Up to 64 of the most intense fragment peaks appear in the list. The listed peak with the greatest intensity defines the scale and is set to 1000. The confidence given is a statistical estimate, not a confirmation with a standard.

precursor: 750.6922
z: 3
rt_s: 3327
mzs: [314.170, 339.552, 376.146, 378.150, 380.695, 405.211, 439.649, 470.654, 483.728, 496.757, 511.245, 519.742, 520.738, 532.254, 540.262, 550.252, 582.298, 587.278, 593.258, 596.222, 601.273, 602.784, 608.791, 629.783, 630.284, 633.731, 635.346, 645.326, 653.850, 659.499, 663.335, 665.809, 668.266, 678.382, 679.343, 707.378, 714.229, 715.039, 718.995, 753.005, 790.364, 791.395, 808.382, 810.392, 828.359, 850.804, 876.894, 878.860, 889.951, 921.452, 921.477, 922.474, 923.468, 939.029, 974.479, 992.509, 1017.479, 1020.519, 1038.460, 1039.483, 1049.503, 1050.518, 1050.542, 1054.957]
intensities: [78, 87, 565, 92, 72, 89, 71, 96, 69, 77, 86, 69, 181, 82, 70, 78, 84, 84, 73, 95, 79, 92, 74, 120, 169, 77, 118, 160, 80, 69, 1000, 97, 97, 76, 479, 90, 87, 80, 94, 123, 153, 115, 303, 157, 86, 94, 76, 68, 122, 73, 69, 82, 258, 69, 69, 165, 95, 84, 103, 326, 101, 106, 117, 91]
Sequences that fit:
1. HSLPDLPYDYGALEPHINAQ | 0.99
Molecular formula: C102H148N26O32
Monoisotopic mass: 2249.0753 Da
Precursor error: -9.1 ppm
Share of listed intensity explained: 53%
Backbone bonds with an ion: 11 of 19
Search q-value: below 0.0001
Neutral mass: 2249.055 Da
Peptide ends: one end was not made by the enzyme
Peak identities:
int ALE 314.17
int PYD 376.15
b7++ 380.70
int YGAL 405.21
y9++ 496.76
b9++ 519.74
b5-H2O 532.25
b5 550.25
y5 582.30
b10++ 601.27
b11++ 629.78
b11++ iso1 630.28
a6 635.35
b6-H2O 645.33
b6 663.34
y6 679.34
y7-H2O 790.36
y7 808.38
y8 921.48
b8 923.47
y9-H2O 974.48
y9 992.51
b9 1038.46

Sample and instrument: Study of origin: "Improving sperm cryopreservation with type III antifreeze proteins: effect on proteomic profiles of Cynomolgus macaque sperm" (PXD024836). The sample: organism: Macaca fascicularis; material: sperm. Digestion: trypsin. Mass spectrometer: timsTOF Pro.